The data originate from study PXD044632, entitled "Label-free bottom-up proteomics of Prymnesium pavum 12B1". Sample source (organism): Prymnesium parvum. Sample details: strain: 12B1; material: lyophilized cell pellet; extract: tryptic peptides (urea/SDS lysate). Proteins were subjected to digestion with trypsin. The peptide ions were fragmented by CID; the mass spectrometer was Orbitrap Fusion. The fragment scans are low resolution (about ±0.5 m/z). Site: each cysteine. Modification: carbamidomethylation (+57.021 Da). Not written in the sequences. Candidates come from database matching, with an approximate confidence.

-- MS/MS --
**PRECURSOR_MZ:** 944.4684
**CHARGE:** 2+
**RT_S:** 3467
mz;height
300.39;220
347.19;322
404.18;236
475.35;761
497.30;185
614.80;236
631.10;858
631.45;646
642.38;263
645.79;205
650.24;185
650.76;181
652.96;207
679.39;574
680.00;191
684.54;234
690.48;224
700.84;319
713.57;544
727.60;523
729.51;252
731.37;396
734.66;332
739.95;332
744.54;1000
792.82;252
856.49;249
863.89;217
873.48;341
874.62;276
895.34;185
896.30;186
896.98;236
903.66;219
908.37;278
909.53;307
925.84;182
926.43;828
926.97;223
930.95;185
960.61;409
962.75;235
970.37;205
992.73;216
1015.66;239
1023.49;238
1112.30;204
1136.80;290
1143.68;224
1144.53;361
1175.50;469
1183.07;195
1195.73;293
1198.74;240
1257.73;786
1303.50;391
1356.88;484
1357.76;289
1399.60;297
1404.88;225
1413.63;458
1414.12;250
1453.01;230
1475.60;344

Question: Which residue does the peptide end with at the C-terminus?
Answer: Residue: arginine (R).

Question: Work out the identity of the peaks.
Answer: y3 +DGR = 347.19; y4 +Q = 475.35; y6 +GV = 631.10; y7 +L = 744.54; y8 +E = 873.48; y9 +S = 960.61; y11 +SQ = 1175.50; y13 +GA = 1303.50; y14 +T = 1404.88; y15 +A = 1475.60; b7 = 642.38; b8 +A = 713.57; b11 +SQS = 1015.66; b12 +E = 1144.53; b13 +L = 1257.73; b15 +GV = 1413.63; y8-17 = 856.49

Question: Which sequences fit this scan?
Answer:
1) IVEAATGASQSELGVQDGR (prob. 0.99)

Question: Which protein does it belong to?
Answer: HIT domain-containing protein (AB1Y20_007892, A0AB34ITG2), residues 272 to 290.

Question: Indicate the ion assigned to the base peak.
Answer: At m/z 744.54 the ion is y7, which denotes the last 7 residues (LGVQDGR), charge 1+.